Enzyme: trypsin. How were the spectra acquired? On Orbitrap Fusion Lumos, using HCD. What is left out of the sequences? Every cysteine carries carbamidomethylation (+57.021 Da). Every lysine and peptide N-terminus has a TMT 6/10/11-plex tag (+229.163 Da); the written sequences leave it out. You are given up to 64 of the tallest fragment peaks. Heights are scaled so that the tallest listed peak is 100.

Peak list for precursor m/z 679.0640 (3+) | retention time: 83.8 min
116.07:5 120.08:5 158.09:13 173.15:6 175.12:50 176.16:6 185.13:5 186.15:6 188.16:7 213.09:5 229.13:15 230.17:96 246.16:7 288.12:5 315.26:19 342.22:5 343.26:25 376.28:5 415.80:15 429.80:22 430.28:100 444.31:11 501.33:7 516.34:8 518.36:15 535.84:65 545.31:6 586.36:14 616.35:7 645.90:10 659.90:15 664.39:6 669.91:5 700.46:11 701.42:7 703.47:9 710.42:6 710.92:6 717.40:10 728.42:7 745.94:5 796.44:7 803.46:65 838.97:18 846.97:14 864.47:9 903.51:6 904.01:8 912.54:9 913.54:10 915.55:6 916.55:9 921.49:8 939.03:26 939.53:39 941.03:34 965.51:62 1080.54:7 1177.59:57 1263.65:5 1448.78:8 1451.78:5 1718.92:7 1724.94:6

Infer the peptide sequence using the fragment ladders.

The 3+ precursor at m/z 679.0640 corresponds to a neutral mass of 2034.170 Da.

y-ion ladder, read starting at the C-terminus, from H2O plus a proton (19.018):
y1 175.12: +156.10 = R
y2 246.16: +71.04 = A
y4 430.28: +184.12 = a mass that would fit A + L/I
y5 545.31: +115.03 = D
y6 616.35: +71.04 = A
y7 717.40: +101.05 = T
y8 864.47: +147.07 = F
y9 965.51: +101.04 = T
y10 1080.54: +115.03 = D
y11 1177.59: +97.05 = P
Beyond the last y ion, up to the whole peptide (MH+): 857.59 = an unassigned stretch

From a start of one proton (1.007), the b ions read from the N-terminal end:
b1 343.26: +342.25 = L/I with the terminal +229.16
b2 444.31: +101.05 = T
b3 501.33: +57.02 = G

From b 501.33, y 1177.59 and the neutral mass: 357.26 = K(+229.16)

Partial sequence: LTGKPDTFTAD(184.12 Da)AR. L = Leu or Ile.

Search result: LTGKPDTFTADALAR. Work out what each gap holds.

184.12 Da is AL, whose residues add up to 184.121.
The whole peptide comes to 2034.152 Da, against 2034.170 measured.

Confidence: 99%
Annotation:
  430.28 y(4)
  230.17 cleaved tag
  535.84 b(6)^2
  803.46 b(11)^2
  965.51 y(9)
  1177.59 y(11)
  175.12 y(1)
  343.26 b(1)
  429.80 b(4)^2
  315.26 a(1)
  838.97 b(12)^2
  229.13 y(2)-NH3
  659.90 b(8)^2
  586.36 b(7)^2
  846.97 y(14)^2
  158.09 y(1)-NH3
  444.31 b(2)
  717.40 y(7)
  864.47 y(8)
  516.34 int TGK
  246.16 y(2)
  796.44 y(13)^2
  701.42 b(9)-H2O^2
  501.33 b(3)
  1080.54 y(10)
  616.35 y(6)
  710.92 b(9)^2 M+1
  545.31 y(5)
  710.42 b(9)^2
  120.08 F immonium
  213.09 int PD
  185.13 int AL
  288.12 int TAD
  342.22 y(3)-NH3
  745.94 b(10)^2